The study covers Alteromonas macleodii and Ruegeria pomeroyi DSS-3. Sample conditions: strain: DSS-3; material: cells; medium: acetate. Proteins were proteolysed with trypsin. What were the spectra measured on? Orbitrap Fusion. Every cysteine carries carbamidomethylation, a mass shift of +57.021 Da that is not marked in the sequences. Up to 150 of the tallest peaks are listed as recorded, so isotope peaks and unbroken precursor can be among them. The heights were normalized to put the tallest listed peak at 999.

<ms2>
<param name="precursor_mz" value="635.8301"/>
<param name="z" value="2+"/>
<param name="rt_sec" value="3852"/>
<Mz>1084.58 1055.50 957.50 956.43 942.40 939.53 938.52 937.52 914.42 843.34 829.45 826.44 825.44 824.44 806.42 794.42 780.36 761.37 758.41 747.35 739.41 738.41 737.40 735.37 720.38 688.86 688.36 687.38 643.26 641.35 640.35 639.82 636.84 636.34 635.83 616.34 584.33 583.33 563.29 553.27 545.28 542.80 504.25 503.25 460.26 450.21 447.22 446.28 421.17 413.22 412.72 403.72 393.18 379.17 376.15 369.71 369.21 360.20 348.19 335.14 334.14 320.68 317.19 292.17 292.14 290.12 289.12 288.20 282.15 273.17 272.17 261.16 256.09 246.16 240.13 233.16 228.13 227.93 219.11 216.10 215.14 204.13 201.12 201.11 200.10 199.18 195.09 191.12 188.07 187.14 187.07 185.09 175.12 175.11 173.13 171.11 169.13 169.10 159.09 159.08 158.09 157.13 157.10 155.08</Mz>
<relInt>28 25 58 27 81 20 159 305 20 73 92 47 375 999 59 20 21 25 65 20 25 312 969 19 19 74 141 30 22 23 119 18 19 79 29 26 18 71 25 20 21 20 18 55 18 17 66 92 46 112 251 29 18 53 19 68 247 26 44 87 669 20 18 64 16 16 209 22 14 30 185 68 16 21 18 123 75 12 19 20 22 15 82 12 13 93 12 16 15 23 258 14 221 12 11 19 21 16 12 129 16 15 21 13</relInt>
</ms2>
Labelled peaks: 155.08 internal PG; 157.10 internal SP-CO; 158.09 y1-NH3; 159.08 a2; 173.13 internal IS-CO; 175.12 y1; 185.09 internal SP; 187.07 b2; 188.07 b2 13C; 191.12 internal AF-CO; 195.09 internal GH; 201.12 internal IS; 219.11 internal AF; 233.16 internal FI-CO; 261.16 internal FI; 288.20 y2; 292.14 internal PGH; 320.68 y6++; 334.14 b3; 335.14 b3 13C; 348.19 internal FIS; 360.20 y7-H2O++; 369.21 y7++; 369.71 y7++ 13C; 379.17 internal SPGH; 403.72 y8-H2O++; 412.72 y8++; 413.22 y8++ 13C; 446.28 y4; 447.22 b4; 450.21 internal PGHSA; 460.26 y9-H2O++; 542.80 y10++; 563.29 internal PGHSAI; 583.33 y5; 584.33 y5 13C; 635.83 parent++; 640.35 y6; 641.35 y6 13C; 720.38 y7-NH3; 737.40 y7; 738.41 y7 13C; 739.41 y7 13C2; 806.42 y8-H2O; 824.44 y8; 825.44 y8 13C; 826.44 y8 13C2; 937.52 y9; 938.52 y9 13C; 939.53 y9 13C2; 1084.58 y10
First choice: DAFISPGHSAIR 0.99
Modifications: none
Formula: C56H87N17O17
Monoisotopic mass: 1269.6466 Da
Share of listed intensity explained: 75%
Bond coverage: 9 of 11
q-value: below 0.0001
From protein: Porphobilinogen deaminase (hemC, Q5LMB4)
Residues: 118-129
Residues whose order the peaks leave open: D1-A2, S9-A10